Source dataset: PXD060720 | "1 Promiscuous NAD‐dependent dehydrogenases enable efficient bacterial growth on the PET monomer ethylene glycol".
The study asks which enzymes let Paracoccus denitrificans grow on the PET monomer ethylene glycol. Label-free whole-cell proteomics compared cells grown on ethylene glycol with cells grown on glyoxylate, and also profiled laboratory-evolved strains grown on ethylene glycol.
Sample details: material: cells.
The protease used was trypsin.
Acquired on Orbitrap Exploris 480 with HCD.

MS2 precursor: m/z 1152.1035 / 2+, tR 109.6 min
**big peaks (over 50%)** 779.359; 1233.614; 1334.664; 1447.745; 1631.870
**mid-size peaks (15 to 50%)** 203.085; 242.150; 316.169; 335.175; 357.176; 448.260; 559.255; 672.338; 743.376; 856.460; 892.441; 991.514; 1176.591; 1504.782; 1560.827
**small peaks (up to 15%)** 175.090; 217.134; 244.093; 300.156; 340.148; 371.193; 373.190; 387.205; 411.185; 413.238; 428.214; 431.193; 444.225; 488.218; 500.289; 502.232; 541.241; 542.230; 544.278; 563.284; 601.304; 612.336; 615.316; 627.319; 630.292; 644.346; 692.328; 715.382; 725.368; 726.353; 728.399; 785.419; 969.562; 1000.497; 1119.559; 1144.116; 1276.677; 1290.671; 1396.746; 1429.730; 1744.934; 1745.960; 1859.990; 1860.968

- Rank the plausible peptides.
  {"AMLQDIAILTGGQVISEDLGMK": "high"}

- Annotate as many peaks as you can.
    335.18 y3
  448.26 y4
  563.28 y5
  692.33 y6
  779.36 y7
  892.44 y8
  991.51 y9
  1176.59 y11
  1233.61 y12
  1334.66 y13
  1447.75 y14
  1560.83 y15
  1631.87 y16
  1859.99 y18
  203.09 b2
  316.17 b3
  444.23 b4
  559.26 b5
  672.34 b6
  743.38 b7
  856.46 b8
  1429.73 y14-H2O
  541.24 b5-H2O
  542.23 b5-NH3
  725.37 b7-H2O
  726.35 b7-NH3
  175.09 a2
  644.35 a6
  715.38 a7
  242.15 internal LQ
  244.09 internal QD
  300.16 internal DIA
  357.18 internal LQD
  373.19 internal MLQ
  413.24 internal DIAI
  428.21 internal QDIA
  488.22 internal MLQD

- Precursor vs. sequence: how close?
  By calculation the m/z is 1152.1029, which means an error of +0.5 ppm.

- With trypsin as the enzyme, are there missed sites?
  None present.